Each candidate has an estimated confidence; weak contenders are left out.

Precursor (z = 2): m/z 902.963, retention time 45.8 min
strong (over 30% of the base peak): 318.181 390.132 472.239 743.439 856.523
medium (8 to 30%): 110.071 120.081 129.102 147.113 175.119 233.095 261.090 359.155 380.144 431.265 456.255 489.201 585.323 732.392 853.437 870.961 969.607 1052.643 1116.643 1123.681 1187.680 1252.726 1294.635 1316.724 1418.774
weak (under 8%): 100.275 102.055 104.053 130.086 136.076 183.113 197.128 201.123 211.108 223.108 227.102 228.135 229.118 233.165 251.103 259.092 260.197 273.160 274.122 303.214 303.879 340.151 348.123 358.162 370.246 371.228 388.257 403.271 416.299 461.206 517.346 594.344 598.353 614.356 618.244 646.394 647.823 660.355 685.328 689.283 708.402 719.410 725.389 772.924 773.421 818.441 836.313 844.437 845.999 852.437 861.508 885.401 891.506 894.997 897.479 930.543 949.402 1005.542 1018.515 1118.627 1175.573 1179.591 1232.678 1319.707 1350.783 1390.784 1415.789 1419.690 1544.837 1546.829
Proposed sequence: MEEVEAM[Oxidation]LLPETLKR
Est. probability: 0.99
PTMs: oxidation on M7
Elemental formula: C77H133N19O26S2
Theoretical neutral mass: 1803.9111 Da
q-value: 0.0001
Protein match: Alpha-1-antichymotrypsin (SERPINA3, P01011)
Species: Homo sapiens
Neutral mass: 1803.911 Da
Ions assigned:
y1: 175.119
y2: 303.214
y3: 416.299
y4: 517.346
y5: 646.394
y6: 743.439
y7: 856.523
y8: 969.607
y9: 1116.643
y10: 1187.680
y10²⁺: 594.344
y11: 1316.724
y12: 1415.789
y12²⁺: 708.402
y13: 1544.837
y13²⁺: 772.924
b2: 261.090
b3: 390.132
b4: 489.201
b5: 618.244
b6: 689.283
b7: 836.313
b8: 949.402
y9-CH4SO: 1052.643
y10-CH4SO: 1123.681
y11-CH4SO: 1252.726
b8-CH4SO: 885.401
a2: 233.095
a4: 461.206
parent-CH4SO²⁺: 870.961
int EV-CO: 201.123
int EV-H2O: 211.108
int PE: 227.102
int EV: 229.118
int EE: 259.092
int EEV-H2O: 340.151
int EAM[Oxidation]: 348.123
int EEV: 358.162
immonium E: 102.055
immonium M: 104.053

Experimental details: Biological source: Homo sapiens. Sample conditions: material: right atrium biopsy; clinical group: mitral valve regurgitation; fraction: 3. Cleavage enzyme: trypsin. Acquired on Q Exactive with HCD.